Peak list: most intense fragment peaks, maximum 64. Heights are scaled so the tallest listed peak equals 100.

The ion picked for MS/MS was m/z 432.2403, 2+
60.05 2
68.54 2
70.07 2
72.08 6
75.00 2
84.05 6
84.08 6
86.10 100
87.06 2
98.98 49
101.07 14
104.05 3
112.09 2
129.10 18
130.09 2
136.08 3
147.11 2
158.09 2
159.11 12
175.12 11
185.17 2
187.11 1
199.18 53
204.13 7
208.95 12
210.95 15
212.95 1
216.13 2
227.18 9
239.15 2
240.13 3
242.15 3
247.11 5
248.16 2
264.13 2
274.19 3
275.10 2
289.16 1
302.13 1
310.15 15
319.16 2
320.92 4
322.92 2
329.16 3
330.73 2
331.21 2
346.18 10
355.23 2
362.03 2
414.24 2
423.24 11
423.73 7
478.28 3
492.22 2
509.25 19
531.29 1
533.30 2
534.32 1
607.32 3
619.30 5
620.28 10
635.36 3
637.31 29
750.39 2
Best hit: LIQYGNR
Match confidence: high
Formula: C38H62N12O11
Calculated mass: 862.4661 Da
Precursor error: -0.1 ppm
Cleavages seen: 6 of 6
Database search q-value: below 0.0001
Protein: Septation ring formation regulator EzrA (ezrA, P64002)
Protein positions: 505-511
Species: Staphylococcus aureus
Precursor neutral mass: 862.466 Da
Stretches of unproven order: none
Marked peaks:
- immonium L/I, 86.10
- a2, 199.18
- y5, 637.31
- y4, 509.25
- immonium Q, 101.07
- precursor-H2O++, 423.24
- y1, 175.12
- y3, 346.18
- y5-NH3, 620.28
- b2, 227.18
- precursor-NH3++, 423.73
- immonium Q-NH3, 84.05
- int(IQ), 242.15
- immonium Y, 136.08
- y3-NH3, 329.16
- b3, 355.23
- y5++, 319.16
- immonium N, 87.06
- y1-NH3, 158.09
- y6, 750.39
- y4-NH3, 492.22
- immonium R-NH3, 112.09
- y2, 289.16

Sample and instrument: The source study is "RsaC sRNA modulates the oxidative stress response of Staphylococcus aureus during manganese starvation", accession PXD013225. Material from Staphylococcus aureus was analysed. Experimental condition: material: cytoplasmic proteins; method: label-free nanoLC-MS/MS. Protease used: trypsin.